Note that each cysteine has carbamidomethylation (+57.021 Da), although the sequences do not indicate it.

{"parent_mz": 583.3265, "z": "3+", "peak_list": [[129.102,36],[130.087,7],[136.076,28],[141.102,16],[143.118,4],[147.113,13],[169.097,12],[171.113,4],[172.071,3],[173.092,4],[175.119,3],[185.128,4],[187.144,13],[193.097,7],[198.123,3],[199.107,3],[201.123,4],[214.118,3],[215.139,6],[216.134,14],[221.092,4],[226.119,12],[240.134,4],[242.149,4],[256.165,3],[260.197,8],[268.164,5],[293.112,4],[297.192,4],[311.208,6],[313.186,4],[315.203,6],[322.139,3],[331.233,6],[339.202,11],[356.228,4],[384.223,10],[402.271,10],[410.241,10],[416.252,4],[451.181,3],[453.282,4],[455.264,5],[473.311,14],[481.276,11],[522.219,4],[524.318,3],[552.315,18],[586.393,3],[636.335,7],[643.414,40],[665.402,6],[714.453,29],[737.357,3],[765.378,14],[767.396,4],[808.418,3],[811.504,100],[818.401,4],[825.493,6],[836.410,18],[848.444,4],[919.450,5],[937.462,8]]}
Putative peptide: SKVTGYEATPAGLAAALK
ID confidence: near certain
Modifications: none
Calculated mass: 1746.9516 Da
Matched intensity: 83%
Backbone bonds with an ion: 15 of 17
Protein: Malate dehydrogenase (BJF96_g5591, A0A2J8CJ05)
Residues: 69-86
Residues whose order the peaks leave open: S1-K2, G5-Y6
Fragment matches:
  811.504 y9
  643.414 y7
  129.102 y1-H2O
  714.453 y8
  136.076 Imm-Y
  836.410 b8
  141.102 int. PA-CO
  765.378 b7
  216.134 b2
  473.311 y5
  147.113 y1
  226.119 int. PAG
  169.097 int. PA
  481.276 int. PAGLAA
  339.202 int. PAGL
  410.241 int. PAGLA
  402.271 y4
  260.197 y2
  937.462 b9
  636.335 b6
  193.097 int. GY-CO
  130.087 y1-NH3
  331.233 y3
  315.203 b3
  455.264 b5-H2O
  919.450 b9-H2O
  416.252 b4
  818.401 b8-H2O
  313.186 int. AGLA
  171.113 int. GL
  221.092 int. GY
  297.192 b3-H2O
  143.118 int. GL-CO
  201.123 int. VT
  293.112 int. YE
  185.128 int. LA
  173.092 int. AT
  242.149 int. AGL
  451.181 int. TGYE
  214.118 int. AAA
  256.165 int. LAA
  198.123 b2-H2O
  322.139 int. TGY
  808.418 a8
  199.107 b2-NH3
  586.393 y6

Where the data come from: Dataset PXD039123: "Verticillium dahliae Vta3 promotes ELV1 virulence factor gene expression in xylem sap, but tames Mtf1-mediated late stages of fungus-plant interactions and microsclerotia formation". This sample is of Verticillium dahliae JR2 origin. Digest: trypsin. Spectrometer: Q Exactive HF. Fragments with a clear isotope pattern were recalculated as singly charged ions.